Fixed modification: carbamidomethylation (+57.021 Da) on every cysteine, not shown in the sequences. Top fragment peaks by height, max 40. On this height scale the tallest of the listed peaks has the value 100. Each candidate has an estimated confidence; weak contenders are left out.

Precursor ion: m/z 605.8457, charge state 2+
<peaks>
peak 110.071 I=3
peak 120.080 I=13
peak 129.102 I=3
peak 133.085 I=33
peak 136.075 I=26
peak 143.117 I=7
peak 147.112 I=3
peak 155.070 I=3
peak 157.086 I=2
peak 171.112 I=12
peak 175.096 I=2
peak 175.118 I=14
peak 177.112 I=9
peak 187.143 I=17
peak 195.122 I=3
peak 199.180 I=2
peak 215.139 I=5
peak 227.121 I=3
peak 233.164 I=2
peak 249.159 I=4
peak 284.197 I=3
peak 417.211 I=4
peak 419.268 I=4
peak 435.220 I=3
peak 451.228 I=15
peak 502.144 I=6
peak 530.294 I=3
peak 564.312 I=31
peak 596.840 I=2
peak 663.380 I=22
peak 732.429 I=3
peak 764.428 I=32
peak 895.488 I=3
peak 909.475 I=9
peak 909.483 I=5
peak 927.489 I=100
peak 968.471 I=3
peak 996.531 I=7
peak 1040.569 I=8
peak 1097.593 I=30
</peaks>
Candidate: LGIYTVLFER
Certainty: 99%
PTMs: none; Elemental formula: C58H91N13O15; Precursor mass error: +0.9 ppm; Protein match: Mitochondrial 2-oxoglutarate/malate carrier protein (SLC25A11, Q02978); Precursor neutral mass: 1209.677 Da; Order not shown by the fragments: F8-E9
Peak assignments:
120.080,imm(F)
136.075,imm(Y)
143.117,a2
171.112,b2
175.118,y1
284.197,b3
435.220,internal GIYT
451.228,y3
530.294,b5-18
564.312,y4
596.840,p-18^2
663.380,y5
764.428,y6
909.483,y7-18
927.489,y7
1040.569,y8
1097.593,y9

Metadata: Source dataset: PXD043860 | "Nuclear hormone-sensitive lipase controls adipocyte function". Sample: Homo sapiens. Cleavage enzyme: trypsin. Instrument | Q Exactive. Note that fragments of known charge are reported as if singly charged.